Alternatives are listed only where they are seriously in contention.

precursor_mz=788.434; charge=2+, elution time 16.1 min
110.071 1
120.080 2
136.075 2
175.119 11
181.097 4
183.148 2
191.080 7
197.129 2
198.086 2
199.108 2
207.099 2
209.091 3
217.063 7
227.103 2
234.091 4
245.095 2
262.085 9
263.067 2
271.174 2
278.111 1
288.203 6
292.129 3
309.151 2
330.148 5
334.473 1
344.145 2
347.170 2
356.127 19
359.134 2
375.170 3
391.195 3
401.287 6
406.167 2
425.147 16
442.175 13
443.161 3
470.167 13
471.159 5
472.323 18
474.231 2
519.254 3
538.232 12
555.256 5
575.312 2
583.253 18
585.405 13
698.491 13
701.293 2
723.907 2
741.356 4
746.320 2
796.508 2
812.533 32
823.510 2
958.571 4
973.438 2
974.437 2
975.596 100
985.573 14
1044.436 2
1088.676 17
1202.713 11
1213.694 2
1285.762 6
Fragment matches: 175.119 -> y1+; 288.203 -> y2+; 401.287 -> y3+; 472.323 -> y4+; 585.405 -> y5+; 698.491 -> y6+; 812.533 -> y7+; 975.596 -> y8+; 1088.676 -> y9+; 1202.713 -> y10+; 723.907 -> y12++; 227.103 -> b2+; 271.174 -> y2-NH3+; 958.571 -> y8-NH3+; 1285.762 -> y11-CH4SO+; 209.091 -> b2-H2O+; 356.127 -> b3-H2O+; 470.167 -> b4-H2O+; 471.159 -> b4-NH3+; 583.253 -> b5-H2O+; 746.320 -> b6-H2O+; 973.438 -> b8-H2O+; 974.437 -> b8-NH3+; 199.108 -> a2+; 234.091 -> int(M(ox)N-CO); 245.095 -> int(PM(ox)); 262.085 -> int(M(ox)N); 278.111 -> int(YN); 375.170 -> int(M(ox)NI); 391.195 -> int(NIY); 538.232 -> int(M(ox)NIY); 136.075 -> imm Y
Likeliest peptide: EPM(ox)NIYNLIAIIR
P(correct): 99%
Modified residues: oxidation on M3; Theoretical neutral mass: 1574.8490 Da; Matched intensity: 73%; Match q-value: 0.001; Observed mass: 1574.853 Da; Residues the ladder does not order: none

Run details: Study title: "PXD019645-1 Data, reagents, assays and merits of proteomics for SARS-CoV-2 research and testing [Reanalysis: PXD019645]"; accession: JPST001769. Digestion enzyme: trypsin. MS/MS acquired on Orbitrap Fusion Lumos.